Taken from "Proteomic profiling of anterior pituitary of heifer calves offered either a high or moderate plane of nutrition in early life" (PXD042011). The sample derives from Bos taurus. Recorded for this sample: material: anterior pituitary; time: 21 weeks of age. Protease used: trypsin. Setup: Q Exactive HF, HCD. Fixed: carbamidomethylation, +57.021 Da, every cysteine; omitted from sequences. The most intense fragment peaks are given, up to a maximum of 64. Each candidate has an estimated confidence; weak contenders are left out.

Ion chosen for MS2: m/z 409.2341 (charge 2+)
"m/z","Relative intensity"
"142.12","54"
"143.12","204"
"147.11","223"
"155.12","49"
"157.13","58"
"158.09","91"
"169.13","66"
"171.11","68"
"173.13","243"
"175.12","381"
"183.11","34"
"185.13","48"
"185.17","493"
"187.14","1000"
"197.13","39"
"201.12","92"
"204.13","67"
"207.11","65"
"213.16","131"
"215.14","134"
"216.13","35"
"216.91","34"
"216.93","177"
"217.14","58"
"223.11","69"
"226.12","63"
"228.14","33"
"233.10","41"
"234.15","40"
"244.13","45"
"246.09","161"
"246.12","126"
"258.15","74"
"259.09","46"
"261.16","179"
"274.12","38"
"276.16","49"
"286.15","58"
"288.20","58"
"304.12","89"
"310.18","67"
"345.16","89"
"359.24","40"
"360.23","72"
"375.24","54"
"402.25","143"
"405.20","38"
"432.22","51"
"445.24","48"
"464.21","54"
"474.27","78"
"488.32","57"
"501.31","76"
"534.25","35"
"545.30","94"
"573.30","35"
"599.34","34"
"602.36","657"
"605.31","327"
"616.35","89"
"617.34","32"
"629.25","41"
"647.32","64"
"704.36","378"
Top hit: IVMNVNK
Posterior probability: 0.98
Elemental formula: C35H64N10O10S
Monoisotopic mass: 816.4528 Da
Intensity explained: 21%
Backbone bonds with an ion: 5 of 6
Neutral mass: 816.454 Da
Ions assigned: 147.11 y1, 185.17 a2, 213.16 b2, 244.13 y2-NH3, 261.16 y2, 345.16 internal VMN, 360.23 y3, 474.27 y4, 605.31 y5